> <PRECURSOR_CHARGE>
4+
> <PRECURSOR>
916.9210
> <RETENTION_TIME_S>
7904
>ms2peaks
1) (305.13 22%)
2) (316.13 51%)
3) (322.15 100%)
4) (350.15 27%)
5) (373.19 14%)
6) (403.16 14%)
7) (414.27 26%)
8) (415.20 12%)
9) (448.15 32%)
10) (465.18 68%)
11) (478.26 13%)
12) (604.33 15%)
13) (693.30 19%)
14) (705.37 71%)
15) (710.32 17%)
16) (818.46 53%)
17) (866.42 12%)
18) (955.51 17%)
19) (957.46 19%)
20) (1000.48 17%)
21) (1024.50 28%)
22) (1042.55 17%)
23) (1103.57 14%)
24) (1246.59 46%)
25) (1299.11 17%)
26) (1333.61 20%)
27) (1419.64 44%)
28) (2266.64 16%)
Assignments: 604.33 [y5]; 705.37 [y6]; 818.46 [y7]; 955.51 [y8]; 478.26 [y8++]; 1042.55 [y9]; 350.15 [b2]; 465.18 [b3]; 322.15 [a2]
Suggested sequence: WYDMAMSALGHEC[+57.0215]GGLRPESTMAASHLTNALMR
Confidence: 0.60
Alternatives: anything else 0.40

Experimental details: The study's record names Leishmania tarentolae and Trypanosoma cruzi cruzi. Digested with trypsin. Run on Q Exactive.